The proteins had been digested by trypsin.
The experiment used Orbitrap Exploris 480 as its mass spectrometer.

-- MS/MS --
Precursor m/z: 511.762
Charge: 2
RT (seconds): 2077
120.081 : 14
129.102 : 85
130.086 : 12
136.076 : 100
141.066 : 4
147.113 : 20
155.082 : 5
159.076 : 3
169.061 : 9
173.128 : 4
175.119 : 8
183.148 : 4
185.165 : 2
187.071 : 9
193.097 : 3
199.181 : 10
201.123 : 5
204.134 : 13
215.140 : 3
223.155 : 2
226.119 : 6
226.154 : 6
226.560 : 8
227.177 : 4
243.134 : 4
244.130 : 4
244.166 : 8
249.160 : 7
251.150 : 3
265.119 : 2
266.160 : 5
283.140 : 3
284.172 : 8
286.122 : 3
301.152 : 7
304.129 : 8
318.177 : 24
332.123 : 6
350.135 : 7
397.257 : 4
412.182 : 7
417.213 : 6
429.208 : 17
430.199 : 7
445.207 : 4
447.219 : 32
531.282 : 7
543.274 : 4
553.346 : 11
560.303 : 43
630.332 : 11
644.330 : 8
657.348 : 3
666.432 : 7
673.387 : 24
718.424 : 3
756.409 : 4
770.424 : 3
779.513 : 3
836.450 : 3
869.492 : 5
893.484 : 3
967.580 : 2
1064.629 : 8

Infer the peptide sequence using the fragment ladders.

The precursor appears at m/z 511.762 with charge 2+; its neutral mass is 1021.509 Da.

y ions in order from the C-terminus, measured from water plus a proton (19.018):
y1 147.113: +128.095 = K
y2 204.134: +57.021 = G
y3 318.177: +114.043 = N
y4 447.219: +129.042 = E
y5 560.303: +113.084 = L/I
y6 673.387: +113.084 = L/I
y7 836.450: +163.063 = Y
From: last y ion; to: whole peptide (MH+); difference: 186.07 = a gap (could be W, or A + D, or E + G, in either order)

b series, read from the N-terminus, starting from a proton (1.007):
b ion 187.071: +186.064 = a gap (could be W, or A + D, or E + G, in either order)
b ion 350.135: +163.064 = Y

That gives [gap 186.064]YLLENGK; these steps do not settle the rest. L stands for leucine or isoleucine, which have the same mass.

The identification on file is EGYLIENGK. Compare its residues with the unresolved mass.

Gap 186.064 -> EG (186.064)
Peptide mass: 1021.508 Da (calculated).

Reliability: near certain
Annotation: y1 +K at 147.113, y2 +G at 204.134, y3 +N at 318.177, y4 +E at 447.219, y5 +I at 560.303, y6 +L at 673.387, y7 +Y at 836.450, b2 +EG at 187.071, b3 +Y at 350.135, y1-H2O at 129.102, y1-NH3 at 130.086, y3-NH3 at 301.152, y4-H2O at 429.208, y5-NH3 at 543.274, b2-H2O at 169.061, b3-H2O at 332.123, b4-H2O at 445.207, a2 at 159.076, int LI-CO at 199.181, int IE-CO at 215.140, int LI at 227.177, int IE at 243.134, imm Y at 136.076